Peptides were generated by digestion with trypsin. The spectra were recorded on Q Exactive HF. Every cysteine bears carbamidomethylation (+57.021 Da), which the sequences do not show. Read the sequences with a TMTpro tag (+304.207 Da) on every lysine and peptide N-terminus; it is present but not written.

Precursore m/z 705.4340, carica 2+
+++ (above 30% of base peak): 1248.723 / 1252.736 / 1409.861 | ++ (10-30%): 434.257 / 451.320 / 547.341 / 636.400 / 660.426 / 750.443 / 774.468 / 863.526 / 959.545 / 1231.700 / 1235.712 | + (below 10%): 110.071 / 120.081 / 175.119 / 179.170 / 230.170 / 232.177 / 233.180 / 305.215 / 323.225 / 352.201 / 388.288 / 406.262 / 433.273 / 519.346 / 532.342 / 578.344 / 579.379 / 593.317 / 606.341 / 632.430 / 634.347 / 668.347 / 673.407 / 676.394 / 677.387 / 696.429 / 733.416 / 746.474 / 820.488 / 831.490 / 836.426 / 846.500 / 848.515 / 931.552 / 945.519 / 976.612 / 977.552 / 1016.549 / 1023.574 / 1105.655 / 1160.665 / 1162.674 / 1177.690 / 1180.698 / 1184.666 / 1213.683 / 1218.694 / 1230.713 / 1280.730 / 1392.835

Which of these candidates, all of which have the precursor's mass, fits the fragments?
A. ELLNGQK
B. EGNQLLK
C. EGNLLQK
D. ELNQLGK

A, ELLNGQK.

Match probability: 0.99
Identified fragments: tag ion 305.22, a1 406.26, b1 434.26, y1 451.32, a2 519.35, b2 547.34, y2 579.38, a3 632.43, y3 636.40, b3 660.43, prec-H2O^2+ 696.43, y4-NH3 733.42, a4 746.47, y4 750.44, b4 774.47, b5 831.49, y5-NH3 846.50, y5 863.53, a6 931.55, b6 959.55, y6 976.61, prec 1409.86